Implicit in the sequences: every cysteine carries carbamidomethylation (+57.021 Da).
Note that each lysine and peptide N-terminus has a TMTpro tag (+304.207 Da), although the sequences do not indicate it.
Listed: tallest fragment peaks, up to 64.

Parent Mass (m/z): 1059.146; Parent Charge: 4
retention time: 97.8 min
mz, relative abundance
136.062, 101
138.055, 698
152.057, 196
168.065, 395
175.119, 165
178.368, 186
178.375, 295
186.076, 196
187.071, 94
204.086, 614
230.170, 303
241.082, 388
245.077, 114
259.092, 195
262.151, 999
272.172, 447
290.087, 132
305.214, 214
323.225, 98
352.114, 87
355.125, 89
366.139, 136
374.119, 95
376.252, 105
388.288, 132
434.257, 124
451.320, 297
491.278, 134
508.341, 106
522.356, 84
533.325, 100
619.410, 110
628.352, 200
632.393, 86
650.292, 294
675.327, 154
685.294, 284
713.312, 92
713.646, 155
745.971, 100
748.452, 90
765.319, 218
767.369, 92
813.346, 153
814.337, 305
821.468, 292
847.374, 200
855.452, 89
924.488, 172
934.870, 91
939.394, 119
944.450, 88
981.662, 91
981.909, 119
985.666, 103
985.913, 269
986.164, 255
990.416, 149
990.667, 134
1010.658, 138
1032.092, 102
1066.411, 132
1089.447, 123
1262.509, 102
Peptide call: ADS(+79.97)DGDLS(+79.97)ENDDGAGDLRS(+79.97)GDEEFRGEDDLCDSR
Estimated probability: 85%
Next best: none in contention
Modified residues: phosphorylation on S3, phosphorylation on S8 and phosphorylation on S19; Formula: C150[13C]7H245N46[15N]2O81P3S; Monoisotopic mass: 4232.5637 Da; Organism: Mus musculus; Neutral mass: 4232.555 Da
Peak labels: 262.151 = y2, 814.337 = y13^2+, 650.292 = y5, 685.294 = y11^2+, 765.319 = y6, 305.214 = tag ion, 847.374 = b6-H3PO4, 175.119 = y1, 675.327 = b4-H3PO4, 491.278 = b2, 1066.411 = y9, 376.252 = b1, 745.971 = y18^3+, 374.119 = int. DEE, 934.870 = y16-H3PO4^2+

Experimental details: Biological source: Mus musculus. Sample details: material: pancreas tissue; extract: phosphopeptide enrichment (Fe-NTA). Enzyme used for proteolysis: trypsin. Spectra were recorded on Orbitrap Fusion Lumos using HCD fragmentation.